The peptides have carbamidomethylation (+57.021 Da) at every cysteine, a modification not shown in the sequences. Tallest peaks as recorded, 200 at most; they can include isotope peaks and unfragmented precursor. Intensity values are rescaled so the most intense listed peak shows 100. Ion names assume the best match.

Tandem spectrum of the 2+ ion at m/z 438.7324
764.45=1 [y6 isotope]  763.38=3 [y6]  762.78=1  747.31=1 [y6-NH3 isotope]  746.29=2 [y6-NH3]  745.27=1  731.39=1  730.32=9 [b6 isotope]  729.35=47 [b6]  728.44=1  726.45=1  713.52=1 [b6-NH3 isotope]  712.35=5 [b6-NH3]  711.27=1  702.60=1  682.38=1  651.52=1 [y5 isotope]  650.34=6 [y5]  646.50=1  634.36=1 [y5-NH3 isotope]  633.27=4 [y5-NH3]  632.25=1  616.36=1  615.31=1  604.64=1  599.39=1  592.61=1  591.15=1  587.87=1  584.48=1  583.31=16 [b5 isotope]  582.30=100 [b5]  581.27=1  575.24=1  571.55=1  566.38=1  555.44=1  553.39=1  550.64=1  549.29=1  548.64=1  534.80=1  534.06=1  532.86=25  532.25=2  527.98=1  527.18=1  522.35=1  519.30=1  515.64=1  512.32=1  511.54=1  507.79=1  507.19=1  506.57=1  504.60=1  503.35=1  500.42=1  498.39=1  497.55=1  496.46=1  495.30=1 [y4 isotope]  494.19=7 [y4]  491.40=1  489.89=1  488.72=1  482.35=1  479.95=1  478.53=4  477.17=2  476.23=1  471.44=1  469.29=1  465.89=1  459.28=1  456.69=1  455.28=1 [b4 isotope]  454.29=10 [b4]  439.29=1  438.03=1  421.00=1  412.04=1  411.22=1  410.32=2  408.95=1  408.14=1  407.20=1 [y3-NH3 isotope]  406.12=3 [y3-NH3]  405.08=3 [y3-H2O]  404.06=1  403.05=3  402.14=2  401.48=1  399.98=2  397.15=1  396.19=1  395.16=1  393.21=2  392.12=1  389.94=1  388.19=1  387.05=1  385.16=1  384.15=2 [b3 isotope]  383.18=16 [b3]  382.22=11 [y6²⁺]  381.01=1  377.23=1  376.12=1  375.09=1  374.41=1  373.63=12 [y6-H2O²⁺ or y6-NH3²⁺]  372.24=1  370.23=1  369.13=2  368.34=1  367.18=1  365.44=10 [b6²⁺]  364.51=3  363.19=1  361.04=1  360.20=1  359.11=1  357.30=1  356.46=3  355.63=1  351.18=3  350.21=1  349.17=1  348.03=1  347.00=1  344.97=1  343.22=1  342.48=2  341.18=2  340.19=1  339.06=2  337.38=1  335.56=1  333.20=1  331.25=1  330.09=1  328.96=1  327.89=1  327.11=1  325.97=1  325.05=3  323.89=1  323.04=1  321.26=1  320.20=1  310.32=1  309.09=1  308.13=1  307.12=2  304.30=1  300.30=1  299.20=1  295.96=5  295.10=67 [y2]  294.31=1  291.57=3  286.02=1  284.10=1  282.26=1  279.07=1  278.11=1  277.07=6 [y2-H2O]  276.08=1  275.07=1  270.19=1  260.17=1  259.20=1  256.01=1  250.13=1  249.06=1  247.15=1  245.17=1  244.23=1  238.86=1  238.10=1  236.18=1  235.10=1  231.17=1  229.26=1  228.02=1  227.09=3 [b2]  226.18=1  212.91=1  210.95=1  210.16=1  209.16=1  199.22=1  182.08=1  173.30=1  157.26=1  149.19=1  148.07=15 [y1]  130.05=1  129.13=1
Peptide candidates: {"[Acetyl]-ALRAQFE": 0.99}
Mods: acetylation on the N-terminus; Calculated monoisotopic mass: 875.4501 Da; Precursor mass error: +0.1 ppm; Intensity explained: 69%; Order taken from the database: none

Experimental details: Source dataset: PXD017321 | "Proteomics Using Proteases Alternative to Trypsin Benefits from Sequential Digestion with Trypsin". The material is from Schizosaccharomyces pombe OY26. Conditions of this sample: strain: oy26; material: whole cell lysate; extract: in-gel digest with GluC. The proteins underwent Glu-C digestion. Mass spectrometer: LTQ Orbitrap Elite. Fragmentation method: CID. Expect fragment mass errors of up to 0.5 m/z.